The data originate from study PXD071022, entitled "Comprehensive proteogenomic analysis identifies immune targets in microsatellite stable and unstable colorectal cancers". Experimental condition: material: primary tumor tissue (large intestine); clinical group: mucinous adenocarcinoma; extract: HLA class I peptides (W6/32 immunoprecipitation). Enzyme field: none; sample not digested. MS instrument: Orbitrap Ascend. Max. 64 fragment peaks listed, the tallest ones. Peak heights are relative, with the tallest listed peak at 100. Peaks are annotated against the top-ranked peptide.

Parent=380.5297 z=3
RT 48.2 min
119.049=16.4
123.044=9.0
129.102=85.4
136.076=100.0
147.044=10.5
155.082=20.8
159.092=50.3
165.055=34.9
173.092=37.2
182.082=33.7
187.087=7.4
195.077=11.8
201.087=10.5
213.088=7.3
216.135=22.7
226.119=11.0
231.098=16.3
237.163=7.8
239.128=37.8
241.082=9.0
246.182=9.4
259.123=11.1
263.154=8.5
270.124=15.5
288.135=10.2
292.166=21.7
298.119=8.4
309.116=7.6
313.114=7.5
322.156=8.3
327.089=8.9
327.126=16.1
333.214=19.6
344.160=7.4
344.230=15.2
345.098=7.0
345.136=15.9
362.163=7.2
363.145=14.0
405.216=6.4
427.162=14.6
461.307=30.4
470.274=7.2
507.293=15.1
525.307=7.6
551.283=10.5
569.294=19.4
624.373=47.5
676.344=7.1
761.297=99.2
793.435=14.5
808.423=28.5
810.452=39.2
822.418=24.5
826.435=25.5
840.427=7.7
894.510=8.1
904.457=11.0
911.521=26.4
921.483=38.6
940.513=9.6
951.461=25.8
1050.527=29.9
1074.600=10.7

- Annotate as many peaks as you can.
  m/z 246.18: y(2)
m/z 333.21: y(3)
m/z 461.31: y(4)
m/z 624.37: y(5)
m/z 810.45: y(6)
m/z 201.09: b(2)
m/z 921.48: y(7)-18
m/z 1050.53: y(8)-18
m/z 173.09: a(2)
m/z 344.23: int. KSK
m/z 507.29: int. YKSK
m/z 136.08: imm. Y
m/z 159.09: imm. W

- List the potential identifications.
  {"AEEWYKSKV": "99%"}

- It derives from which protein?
  Desmin (DES, P17661), residues 292 to 300.